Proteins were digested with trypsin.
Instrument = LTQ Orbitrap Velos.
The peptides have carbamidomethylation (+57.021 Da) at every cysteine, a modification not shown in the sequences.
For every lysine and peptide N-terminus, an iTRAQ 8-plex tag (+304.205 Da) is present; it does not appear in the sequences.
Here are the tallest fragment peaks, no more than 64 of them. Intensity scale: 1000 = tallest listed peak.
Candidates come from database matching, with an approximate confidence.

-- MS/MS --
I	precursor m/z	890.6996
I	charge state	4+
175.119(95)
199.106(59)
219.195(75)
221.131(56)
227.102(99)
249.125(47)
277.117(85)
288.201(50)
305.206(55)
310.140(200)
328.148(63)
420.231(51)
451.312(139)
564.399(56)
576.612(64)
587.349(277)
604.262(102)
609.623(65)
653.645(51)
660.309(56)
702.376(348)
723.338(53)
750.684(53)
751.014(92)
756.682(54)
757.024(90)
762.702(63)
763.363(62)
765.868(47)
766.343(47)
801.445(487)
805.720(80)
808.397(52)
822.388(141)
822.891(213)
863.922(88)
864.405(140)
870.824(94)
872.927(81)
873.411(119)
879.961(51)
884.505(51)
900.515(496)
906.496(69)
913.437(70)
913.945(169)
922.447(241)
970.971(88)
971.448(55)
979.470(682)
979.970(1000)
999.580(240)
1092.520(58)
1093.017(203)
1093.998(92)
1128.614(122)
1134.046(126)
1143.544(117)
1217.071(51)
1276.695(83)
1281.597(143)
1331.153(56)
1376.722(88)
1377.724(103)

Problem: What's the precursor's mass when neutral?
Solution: 3558.769 Da; that is (m/z − 1.00728) times 4.

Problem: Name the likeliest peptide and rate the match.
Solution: DM[Oxidation]VWNDHTPNITVNPETFEVVVDGELLR
Reliability: 0.99

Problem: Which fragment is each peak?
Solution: 175.119 (y_1), 288.201 (y_2), 587.349 (y_5), 702.376 (y_6), 801.445 (y_7), 900.515 (y_8), 999.580 (y_9), 1128.614 (y_10), 1376.722 (y_12), 660.309 (b_8^2), 822.388 (b_11^2), 872.927 (b_12^2), 922.447 (b_13^2), 979.470 (b_14^2), 1092.520 (b_16^2), 863.922 (b_12-18^2), 864.405 (b_12-17^2), 913.437 (b_13-18^2), 913.945 (b_13-17^2), 970.971 (b_14-17^2), 1134.046 (b_17-18^2), 199.106 (int(TP)), 227.102 (int(PE)), 249.125 (int(TF)), 277.117 (int(FE)), 310.140 (int(PET-18)), 328.148 (int(PET)), 604.262 (int(PETFE)), 822.891 (b_11^2+i), 979.970 (b_14^2+i), 1377.724 (y_12+i)

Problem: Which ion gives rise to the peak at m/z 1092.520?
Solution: m/z 1092.520 is b_16^2: the first 16 residues (DMVWNDHTPNITVNPE), charge 2+.